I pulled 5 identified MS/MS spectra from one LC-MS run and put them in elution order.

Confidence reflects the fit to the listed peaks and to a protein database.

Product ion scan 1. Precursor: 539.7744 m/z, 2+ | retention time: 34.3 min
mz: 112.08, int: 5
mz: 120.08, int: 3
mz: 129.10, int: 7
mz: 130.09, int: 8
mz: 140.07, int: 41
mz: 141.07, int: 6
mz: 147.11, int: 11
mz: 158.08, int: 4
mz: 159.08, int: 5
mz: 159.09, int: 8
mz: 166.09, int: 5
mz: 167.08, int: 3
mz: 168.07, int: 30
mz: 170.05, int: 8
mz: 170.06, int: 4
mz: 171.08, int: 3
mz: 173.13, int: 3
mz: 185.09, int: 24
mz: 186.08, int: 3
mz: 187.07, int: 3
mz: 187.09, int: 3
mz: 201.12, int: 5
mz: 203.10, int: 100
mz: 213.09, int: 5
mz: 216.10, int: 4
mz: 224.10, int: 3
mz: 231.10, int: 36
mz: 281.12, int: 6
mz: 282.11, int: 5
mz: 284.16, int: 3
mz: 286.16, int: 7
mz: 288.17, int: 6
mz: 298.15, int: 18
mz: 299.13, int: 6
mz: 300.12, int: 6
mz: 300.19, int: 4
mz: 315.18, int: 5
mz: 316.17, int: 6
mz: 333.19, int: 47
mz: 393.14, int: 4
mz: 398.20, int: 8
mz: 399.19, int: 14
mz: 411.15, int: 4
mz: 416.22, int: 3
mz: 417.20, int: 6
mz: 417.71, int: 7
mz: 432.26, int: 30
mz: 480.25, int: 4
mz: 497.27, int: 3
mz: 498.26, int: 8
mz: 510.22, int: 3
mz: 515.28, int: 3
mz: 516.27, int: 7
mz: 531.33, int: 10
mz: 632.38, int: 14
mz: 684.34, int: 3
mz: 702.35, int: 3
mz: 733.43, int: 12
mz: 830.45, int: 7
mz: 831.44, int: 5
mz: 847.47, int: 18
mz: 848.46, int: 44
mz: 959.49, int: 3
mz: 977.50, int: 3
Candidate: TEN[+0.9840]TTVVWK
Assignment confidence: 99%
Backbone bonds with an ion: 8 of 8 | Protein match: Protein fuzzy homolog (FUZ, Q9BT04) | Residues: 65-73
Identified fragments: 147.11: y1+, 333.19: y2+, 432.26: y3+, 531.33: y4+, 632.38: y5+, 733.43: y6+, 848.46: y7+, 977.50: y8+, 231.10: b2+, 129.10: y1-H2O+, 130.09: y1-NH3+, 315.18: y2-H2O+, 316.17: y2-NH3+, 830.45: y7-H2O+, 416.22: y7-NH3++, 959.49: y8-H2O+, 480.25: y8-H2O++, 213.09: b2-H2O+, 203.10: a2+, 173.13: internal TV-CO, 201.12: internal TV, 286.16: internal VW, 300.19: internal TVV, 417.20: internal N[+0.9840]TTV, 159.09: W immonium

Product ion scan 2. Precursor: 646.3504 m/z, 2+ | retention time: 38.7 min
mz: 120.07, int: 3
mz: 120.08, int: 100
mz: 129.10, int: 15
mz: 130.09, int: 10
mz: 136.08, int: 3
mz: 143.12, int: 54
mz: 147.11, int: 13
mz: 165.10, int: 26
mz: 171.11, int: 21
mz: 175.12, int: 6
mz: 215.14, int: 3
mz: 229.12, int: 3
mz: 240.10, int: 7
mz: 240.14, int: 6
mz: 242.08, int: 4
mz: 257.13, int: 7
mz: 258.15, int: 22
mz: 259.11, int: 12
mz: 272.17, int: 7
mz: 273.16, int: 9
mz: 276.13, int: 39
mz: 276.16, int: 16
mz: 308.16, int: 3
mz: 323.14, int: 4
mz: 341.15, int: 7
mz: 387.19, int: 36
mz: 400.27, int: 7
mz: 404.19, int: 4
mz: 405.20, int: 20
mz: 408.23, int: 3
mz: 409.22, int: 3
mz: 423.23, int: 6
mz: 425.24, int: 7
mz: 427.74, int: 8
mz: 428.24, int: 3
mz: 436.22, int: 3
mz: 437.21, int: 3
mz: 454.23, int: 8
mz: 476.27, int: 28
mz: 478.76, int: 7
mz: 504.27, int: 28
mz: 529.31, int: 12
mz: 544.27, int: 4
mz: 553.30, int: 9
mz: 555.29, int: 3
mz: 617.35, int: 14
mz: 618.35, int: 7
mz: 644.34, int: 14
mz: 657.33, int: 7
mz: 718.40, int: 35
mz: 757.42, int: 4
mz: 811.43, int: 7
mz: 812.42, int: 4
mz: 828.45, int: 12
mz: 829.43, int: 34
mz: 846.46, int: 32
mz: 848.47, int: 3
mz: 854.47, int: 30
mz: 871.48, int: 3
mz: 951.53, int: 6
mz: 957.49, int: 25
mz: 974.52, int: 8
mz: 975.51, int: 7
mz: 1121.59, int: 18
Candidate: AVFQQTLVEEK
Assignment confidence: 99%
Backbone bonds with an ion: 9 of 10 | Protein match: Protein inturned (INTU, Q9ULD6) | Residues: 844-854
Identified fragments: 147.11: y1+, 276.16: y2+, 405.20: y3+, 504.27: y4+, 617.35: y5+, 718.40: y6+, 846.46: y7+, 974.52: y8+, 1121.59: y9+, 171.11: b2+, 129.10: y1-H2O+, 130.09: y1-NH3+, 258.15: y2-H2O+, 387.19: y3-H2O+, 828.45: y7-H2O+, 829.43: y7-NH3+, 957.49: y8-NH3+, 478.76: y8-H2O++, 657.33: b6-H2O+, 143.12: a2+, 215.14: internal TL, 229.12: internal VE, 257.13: internal QQ, 404.19: internal FQQ, 120.08: F immonium

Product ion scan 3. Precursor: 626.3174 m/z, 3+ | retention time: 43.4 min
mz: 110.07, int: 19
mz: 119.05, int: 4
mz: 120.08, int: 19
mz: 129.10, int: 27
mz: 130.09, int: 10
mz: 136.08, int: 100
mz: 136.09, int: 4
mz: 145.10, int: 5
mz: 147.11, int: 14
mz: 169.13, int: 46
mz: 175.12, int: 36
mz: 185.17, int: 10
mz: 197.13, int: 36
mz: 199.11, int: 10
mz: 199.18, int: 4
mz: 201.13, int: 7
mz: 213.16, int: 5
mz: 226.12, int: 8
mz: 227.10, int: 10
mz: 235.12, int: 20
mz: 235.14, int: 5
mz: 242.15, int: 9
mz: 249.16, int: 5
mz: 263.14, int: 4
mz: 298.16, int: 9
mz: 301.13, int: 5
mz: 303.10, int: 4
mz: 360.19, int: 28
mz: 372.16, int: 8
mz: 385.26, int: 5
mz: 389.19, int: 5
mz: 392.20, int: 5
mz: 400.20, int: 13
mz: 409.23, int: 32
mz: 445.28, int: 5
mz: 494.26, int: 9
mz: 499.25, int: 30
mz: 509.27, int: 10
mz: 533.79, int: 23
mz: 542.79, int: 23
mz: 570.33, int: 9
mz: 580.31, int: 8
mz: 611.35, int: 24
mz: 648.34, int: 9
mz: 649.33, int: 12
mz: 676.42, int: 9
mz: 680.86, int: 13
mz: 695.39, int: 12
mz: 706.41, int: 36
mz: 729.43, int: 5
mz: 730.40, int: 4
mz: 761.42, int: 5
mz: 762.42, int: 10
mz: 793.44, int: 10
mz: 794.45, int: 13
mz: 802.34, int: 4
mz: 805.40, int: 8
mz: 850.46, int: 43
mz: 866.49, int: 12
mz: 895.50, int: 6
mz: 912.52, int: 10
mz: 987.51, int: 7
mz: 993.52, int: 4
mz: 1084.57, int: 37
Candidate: [+42.0106]-DYPVYLPHGSPTVPHR
Assignment confidence: 99%
Backbone bonds with an ion: 9 of 15 | Protein match: Protein fuzzy homolog (FUZ, Q9BT04) | Residues: 219-234
Identified fragments: 175.12: y1+, 409.23: y3+, 706.41: y6+, 793.44: y7+, 850.46: y8+, 987.51: y9+, 494.26: y9++, 1084.57: y10+, 542.79: y10++, 680.86: y12++, 730.40: y13++, 392.20: y3-NH3+, 533.79: y10-H2O++, 303.10: b2-H2O+, 169.13: internal PV-CO, 197.13: internal PV, 199.11: internal PT, 201.13: internal TV, 235.12: internal PH, 235.14: internal VY-CO, 263.14: internal VY, 360.19: internal YPV, 570.33: internal PVYLP, 110.07: H immonium, 136.08: Y immonium

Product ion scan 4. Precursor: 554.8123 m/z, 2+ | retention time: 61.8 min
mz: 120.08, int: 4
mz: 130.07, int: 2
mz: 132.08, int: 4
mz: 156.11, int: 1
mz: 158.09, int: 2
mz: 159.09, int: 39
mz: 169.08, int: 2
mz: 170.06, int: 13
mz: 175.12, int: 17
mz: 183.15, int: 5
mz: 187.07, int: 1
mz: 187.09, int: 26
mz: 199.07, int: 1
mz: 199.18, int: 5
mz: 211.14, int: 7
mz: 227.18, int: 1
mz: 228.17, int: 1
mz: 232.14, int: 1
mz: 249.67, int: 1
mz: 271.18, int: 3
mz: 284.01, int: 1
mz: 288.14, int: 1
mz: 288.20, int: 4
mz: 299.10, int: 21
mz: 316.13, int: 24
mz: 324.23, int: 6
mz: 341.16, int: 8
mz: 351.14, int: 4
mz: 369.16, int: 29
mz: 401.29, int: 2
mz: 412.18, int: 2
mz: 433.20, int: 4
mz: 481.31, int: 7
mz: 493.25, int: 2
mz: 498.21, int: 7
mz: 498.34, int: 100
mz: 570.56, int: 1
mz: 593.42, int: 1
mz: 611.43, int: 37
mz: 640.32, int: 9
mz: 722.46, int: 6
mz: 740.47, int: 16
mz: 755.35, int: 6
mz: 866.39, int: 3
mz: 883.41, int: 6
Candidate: [-17.0265]-QAWELPLLR
Assignment confidence: 99%
Backbone bonds with an ion: 6 of 8 | Protein match: Ciliogenesis and planar polarity effector 2 (CPLANE2, Q9BU20) | Residues: 195-203
Identified fragments: 175.12: y1+, 288.20: y2+, 401.29: y3+, 498.34: y4+, 249.67: y4++, 611.43: y5+, 740.47: y6+, 369.16: b3+, 158.09: y1-NH3+, 271.18: y2-NH3+, 481.31: y4-NH3+, 722.46: y6-H2O+, 351.14: b3-H2O+, 341.16: a3+, 183.15: internal LP-CO, 199.18: internal LL-CO, 211.14: internal LP, 227.18: internal LL, 288.14: internal WE-CO, 316.13: internal WE, 324.23: internal LPL, 159.09: W immonium

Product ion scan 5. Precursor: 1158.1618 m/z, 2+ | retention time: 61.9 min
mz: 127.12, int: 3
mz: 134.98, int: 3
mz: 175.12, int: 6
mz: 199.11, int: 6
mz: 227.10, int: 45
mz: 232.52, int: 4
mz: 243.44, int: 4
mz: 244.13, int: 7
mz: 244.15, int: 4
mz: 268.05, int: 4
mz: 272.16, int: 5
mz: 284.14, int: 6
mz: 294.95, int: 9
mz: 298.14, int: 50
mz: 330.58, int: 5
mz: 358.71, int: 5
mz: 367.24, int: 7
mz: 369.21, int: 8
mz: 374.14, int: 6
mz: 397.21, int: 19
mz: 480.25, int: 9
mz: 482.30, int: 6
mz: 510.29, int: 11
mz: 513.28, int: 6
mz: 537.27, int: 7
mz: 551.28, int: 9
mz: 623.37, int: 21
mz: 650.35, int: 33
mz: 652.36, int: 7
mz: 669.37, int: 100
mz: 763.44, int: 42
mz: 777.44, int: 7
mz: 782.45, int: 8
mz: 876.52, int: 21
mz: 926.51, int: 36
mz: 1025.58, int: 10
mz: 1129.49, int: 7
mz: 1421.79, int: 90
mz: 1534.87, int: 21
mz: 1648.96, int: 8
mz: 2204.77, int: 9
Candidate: LGTPEAVLLPWLVGSLPPQTAR
Assignment confidence: 90%
Backbone bonds with an ion: 9 of 21 | Protein match: Protein fuzzy homolog (FUZ, Q9BT04) | Residues: 197-218
Identified fragments: 175.12: y1+, 669.37: y6+, 782.45: y7+, 926.51: y9+, 1025.58: y10+, 1421.79: y13+, 1534.87: y14+, 272.16: b3+, 369.21: b4+, 480.25: b5-H2O+, 551.28: b6-H2O+, 650.35: b7-H2O+, 763.44: b8-H2O+, 876.52: b9-H2O+, 199.11: internal TP, 227.10: internal PE, 244.13: internal VGS, 284.14: internal PW, 298.14: internal PEA, 397.21: internal PEAV, 510.29: internal PEAVL, 623.37: internal PEAVLL

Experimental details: This sample is of Homo sapiens origin. Digestion enzyme: trypsin. The experiment used HCD for fragmentation.